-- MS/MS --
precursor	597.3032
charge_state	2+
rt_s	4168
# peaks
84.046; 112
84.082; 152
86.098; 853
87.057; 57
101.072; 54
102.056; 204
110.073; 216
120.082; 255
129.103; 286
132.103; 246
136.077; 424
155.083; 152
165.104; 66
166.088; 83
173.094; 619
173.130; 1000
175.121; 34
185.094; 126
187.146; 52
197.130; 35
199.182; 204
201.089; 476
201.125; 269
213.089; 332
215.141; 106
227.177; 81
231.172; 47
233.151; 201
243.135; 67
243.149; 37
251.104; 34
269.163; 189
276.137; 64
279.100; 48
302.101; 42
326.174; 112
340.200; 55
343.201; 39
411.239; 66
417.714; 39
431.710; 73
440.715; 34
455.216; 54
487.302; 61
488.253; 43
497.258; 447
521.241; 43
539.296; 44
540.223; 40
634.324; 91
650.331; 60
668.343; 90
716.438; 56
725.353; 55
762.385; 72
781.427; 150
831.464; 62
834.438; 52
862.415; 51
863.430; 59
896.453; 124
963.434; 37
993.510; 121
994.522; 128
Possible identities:
1. AEPDLEQAAHL (confidence 90%)
Formula: C51H80N14O19; Calculated monoisotopic mass: 1192.5724 Da; Error: +16.3 ppm; Share of listed intensity explained: 47%; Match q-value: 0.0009; Protein match: Translational activator of cytochrome c oxidase 1 (TACO1, Q9BSH4); Residues: 269-279; Observed mass: 1192.592 Da; Residues whose order the peaks leave open: A1-E2
Assigned peaks: 84.05 [E-H2O immonium] | 86.10 [L/I immonium] | 101.07 [Q immonium] | 102.06 [E immonium] | 110.07 [H immonium] | 132.10 [y1] | 173.09 [a2] | 201.09 [b2] | 269.16 [y2] | 326.17 [internal PDL] | 340.20 [y3] | 411.24 [y4] | 455.22 [internal EPDL] | 488.25 [y9-H2O^2] | 497.26 [y9^2] | 539.30 [y5] | 650.33 [y6-H2O] | 668.34 [y6] | 781.43 [y7] | 896.45 [y8] | 993.51 [y9] | 994.52 [y9 13C]

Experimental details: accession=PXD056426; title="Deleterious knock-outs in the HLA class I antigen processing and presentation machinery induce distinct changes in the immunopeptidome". Source species: Homo sapiens. The sample: strain: HAP1; material: cultured cells; extract: HLA class I immunopeptides (W6/32 immunoprecipitation). Measurement was carried out with no protease digestion. Spectra from Q Exactive HF, fragmentation method HCD.